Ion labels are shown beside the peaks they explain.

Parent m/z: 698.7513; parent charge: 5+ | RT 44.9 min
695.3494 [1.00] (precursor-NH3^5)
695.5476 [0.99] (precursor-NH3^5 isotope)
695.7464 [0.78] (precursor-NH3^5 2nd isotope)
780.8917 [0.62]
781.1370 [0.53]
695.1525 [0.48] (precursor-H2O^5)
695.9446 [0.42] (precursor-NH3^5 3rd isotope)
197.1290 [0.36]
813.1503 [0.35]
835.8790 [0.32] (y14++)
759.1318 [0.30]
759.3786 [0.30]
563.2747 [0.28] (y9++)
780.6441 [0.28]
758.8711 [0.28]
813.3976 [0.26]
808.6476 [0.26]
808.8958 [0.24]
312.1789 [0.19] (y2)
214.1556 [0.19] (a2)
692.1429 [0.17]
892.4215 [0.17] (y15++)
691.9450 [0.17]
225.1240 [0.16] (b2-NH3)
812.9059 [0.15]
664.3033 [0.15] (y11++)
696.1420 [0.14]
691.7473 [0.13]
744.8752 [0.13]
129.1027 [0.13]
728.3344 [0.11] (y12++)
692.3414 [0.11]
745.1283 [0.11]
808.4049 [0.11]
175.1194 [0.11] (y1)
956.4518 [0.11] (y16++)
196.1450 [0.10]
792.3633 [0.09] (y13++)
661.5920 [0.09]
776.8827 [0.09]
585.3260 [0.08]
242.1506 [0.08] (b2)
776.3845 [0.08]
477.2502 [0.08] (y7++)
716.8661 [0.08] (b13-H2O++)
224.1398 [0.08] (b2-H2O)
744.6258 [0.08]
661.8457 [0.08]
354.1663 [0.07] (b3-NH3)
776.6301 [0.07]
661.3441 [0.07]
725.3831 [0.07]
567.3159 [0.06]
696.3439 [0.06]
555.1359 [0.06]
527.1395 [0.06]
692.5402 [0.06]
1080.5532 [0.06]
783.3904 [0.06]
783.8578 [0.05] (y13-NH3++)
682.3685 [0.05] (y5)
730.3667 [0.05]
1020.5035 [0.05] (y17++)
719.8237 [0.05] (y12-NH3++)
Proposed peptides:
1) QLESGGFEARLYVKQLSQQSDGDRDLQEHR (0.90)
Molecular formula: C147H233N47O52; Explained intensity: 49%; Backbone bonds with an ion: 13 of 29; Source protein: Exocyst complex component 8 (EXOC8, Q8IYI6); Residues: 16-45; Organism: Homo sapiens

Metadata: The sample originates from Homo sapiens. Digestion was done with trypsin. These are HCD spectra.